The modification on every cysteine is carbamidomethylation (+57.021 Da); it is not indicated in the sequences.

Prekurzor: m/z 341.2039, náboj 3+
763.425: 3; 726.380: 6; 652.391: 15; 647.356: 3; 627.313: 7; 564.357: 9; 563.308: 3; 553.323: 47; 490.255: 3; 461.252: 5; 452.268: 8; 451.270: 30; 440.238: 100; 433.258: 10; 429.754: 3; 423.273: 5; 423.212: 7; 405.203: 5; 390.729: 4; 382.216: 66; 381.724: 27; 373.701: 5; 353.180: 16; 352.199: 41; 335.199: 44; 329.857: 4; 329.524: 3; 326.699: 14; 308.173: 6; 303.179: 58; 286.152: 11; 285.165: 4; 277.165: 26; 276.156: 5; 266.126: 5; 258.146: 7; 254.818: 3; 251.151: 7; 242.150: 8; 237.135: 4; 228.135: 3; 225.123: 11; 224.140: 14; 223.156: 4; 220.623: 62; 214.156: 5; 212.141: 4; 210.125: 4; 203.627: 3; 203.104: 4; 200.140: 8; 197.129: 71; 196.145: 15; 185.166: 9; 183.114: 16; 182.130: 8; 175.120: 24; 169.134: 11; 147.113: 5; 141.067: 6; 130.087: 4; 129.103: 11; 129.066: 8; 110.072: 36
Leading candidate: QLQVLHQR
P(correct): 0.99
Mods: none; Elemental formula: C44H76N16O12; Calculated mass: 1020.5829 Da; Mass error: +6.8 ppm; Bond coverage: 6 of 7; Order taken from the database: Q1-L2
Identified fragments: 440.238 y3, 382.216 y6-NH3^2+, 220.623 y3^2+, 303.179 y2, 553.323 y4, 335.199 prec-H2O^3+, 352.199 b3-H2O, 110.072 immonium H, 451.270 b4-H2O, 277.165 y4^2+, 175.120 y1, 353.180 b3-NH3, 652.391 y5, 224.140 b2-H2O, 326.699 y5^2+, 286.152 y2-NH3, 225.123 b2-NH3, 564.357 b5-H2O, 200.140 int(QV-CO), 242.150 b2, 423.212 y3-NH3, 251.151 int(LH), 214.156 a2, 266.126 int(HQ), 223.156 int(LH-CO), 390.729 y6^2+, 763.425 y6-NH3, 228.135 int(QV)

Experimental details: Sample origin: Homo sapiens. Cleaved with trypsin. Precursors were fragmented using HCD.